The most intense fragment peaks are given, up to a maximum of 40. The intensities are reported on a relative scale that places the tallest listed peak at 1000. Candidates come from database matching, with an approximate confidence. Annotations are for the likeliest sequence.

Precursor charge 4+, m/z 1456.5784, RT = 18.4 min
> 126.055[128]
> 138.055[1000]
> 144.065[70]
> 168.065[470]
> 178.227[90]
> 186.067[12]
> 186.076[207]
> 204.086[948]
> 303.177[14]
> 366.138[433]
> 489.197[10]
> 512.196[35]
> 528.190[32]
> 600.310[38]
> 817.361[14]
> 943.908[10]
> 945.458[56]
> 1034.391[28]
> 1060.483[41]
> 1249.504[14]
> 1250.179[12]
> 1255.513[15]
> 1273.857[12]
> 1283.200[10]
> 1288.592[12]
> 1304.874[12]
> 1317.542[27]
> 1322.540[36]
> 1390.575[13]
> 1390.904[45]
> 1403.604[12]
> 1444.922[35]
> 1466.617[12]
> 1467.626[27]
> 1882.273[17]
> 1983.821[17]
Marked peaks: no assignments
ID: unassigned
Measured neutral mass: 5822.284 Da

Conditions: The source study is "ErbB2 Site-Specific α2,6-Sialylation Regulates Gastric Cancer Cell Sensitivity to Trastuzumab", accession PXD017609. Sample source (organism): Homo sapiens. Conditions of this sample: material: ErbB2 immunoprecipitate, gel band. Protease used: trypsin. Peptides were fragmented with HCD and the spectra were recorded on Orbitrap Fusion.